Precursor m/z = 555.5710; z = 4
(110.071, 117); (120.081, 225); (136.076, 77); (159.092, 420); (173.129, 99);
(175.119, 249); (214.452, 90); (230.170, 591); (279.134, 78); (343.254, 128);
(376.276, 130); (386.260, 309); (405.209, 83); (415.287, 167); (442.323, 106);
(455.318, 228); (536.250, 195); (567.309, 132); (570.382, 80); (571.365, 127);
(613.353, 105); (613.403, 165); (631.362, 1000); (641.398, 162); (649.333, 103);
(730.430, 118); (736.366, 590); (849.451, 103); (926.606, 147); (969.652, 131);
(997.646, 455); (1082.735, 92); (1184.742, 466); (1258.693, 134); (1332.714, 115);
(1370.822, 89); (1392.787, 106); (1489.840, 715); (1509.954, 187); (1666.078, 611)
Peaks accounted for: 175.119 y1, 405.209 y3, 536.250 y4, 649.333 y5, 736.366 y6, 849.451 y7, 1392.787 y9, 1489.840 y10, 415.287 b2, 631.362 b4, 730.430 b5, 1184.742 b7, 1370.822 b8, 613.353 b4-H2O, 455.318 internal PK(tmt), 641.398 internal PK(tmt)W, 159.092 imm. W, 230.170 tag ion
Ranked matches:
- K(tmt)GTDVPK(tmt)WISIMTER (0.65)
- (tmt)-KGTDVPK(tmt)WISIMTER (0.30)
Localization is not certain.

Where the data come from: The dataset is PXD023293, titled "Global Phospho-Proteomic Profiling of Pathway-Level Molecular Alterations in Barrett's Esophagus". Derived from Homo sapiens. Recorded for this sample: material: esophageal biopsy; multiplexed: Barrett's esophagus, paired adjacent normal and non-Barrett's control biopsies. enzyme=trypsin. Measurements were performed with Q Exactive HF-X as the instrument. The peak lists were processed by MaxQuant, which moves fragments of known charge to their 1+ m/z.